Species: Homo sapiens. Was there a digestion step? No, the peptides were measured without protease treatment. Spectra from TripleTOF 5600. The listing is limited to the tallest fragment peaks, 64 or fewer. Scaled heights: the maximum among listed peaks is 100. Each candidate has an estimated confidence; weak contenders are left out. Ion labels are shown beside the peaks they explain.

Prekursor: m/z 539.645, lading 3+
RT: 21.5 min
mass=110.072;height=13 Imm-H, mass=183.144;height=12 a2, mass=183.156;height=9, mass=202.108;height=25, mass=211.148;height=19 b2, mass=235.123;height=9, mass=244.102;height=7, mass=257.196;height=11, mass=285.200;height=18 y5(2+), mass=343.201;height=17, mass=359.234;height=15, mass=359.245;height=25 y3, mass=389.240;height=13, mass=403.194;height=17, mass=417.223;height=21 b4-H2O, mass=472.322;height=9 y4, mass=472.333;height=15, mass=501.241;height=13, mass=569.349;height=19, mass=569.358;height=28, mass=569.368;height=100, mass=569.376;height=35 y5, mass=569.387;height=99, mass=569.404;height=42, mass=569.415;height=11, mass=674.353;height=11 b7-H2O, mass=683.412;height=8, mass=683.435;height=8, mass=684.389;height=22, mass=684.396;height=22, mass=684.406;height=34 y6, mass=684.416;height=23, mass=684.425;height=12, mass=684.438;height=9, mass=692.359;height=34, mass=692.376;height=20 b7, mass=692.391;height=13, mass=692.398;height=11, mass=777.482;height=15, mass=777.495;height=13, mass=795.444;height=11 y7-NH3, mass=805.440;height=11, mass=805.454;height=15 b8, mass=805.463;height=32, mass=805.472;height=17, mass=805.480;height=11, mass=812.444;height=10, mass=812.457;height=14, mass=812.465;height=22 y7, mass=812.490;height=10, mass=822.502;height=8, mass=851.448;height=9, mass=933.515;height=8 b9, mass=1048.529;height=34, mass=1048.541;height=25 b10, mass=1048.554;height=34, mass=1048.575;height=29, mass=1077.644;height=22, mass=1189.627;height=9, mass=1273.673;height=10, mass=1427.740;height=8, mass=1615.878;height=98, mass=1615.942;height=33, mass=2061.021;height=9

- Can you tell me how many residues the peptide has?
  Residue count: 15.

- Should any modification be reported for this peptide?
  None.

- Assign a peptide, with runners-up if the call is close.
  IPHSLSGLQDPIIAR, firm, 99%

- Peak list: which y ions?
  y3, y4, y5, y6 and y7.